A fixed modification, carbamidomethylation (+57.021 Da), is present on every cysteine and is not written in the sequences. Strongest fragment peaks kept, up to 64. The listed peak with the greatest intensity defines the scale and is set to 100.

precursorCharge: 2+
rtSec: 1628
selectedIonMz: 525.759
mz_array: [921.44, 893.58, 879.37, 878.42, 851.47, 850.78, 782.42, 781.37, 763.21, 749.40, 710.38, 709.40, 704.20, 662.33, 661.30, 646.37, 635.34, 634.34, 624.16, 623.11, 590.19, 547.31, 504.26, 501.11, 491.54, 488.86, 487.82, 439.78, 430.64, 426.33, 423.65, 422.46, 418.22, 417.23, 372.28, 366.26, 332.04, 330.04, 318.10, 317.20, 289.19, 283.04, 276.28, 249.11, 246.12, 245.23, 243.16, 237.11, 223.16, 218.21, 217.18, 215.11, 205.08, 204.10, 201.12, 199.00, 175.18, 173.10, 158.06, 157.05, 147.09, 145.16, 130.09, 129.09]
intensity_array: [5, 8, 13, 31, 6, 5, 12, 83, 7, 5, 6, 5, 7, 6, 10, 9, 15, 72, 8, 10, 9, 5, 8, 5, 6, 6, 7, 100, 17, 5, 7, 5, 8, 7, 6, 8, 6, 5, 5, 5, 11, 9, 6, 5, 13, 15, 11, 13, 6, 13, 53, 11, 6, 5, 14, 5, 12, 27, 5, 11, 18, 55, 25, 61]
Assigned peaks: 129.09 is y1-H2O; 145.16 is a2; 147.09 is y1; 173.10 is b2; 201.12 is y2-NH3; 289.19 is y3; 417.23 is b4; 418.22 is y4; 439.78 is y8 2+; 504.26 is b5; 547.31 is y5; 634.34 is y6; 635.34 is y6 iso1; 781.37 is y7; 782.42 is y7 iso1; 878.42 is y8; 879.37 is y8 iso1
Putative peptide: TAPFSEEAAK, 99%
Mods: none
Formula: C46H71N11O17
Monoisotopic mass: 1049.5029 Da
Backbone bonds with an ion: 7 of 9

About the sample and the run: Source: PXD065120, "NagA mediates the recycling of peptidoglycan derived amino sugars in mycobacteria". Sample source (organism): Mycolicibacterium smegmatis. Sample details: material: whole cells; medium: Middlebrook 7H9; time: mid-exponential phase (OD600 0.8); genotype: nagA deletion mutant. Digestion: trypsin. MS/MS acquired on Orbitrap Fusion. MS2 resolution: low (0.5 m/z tolerance).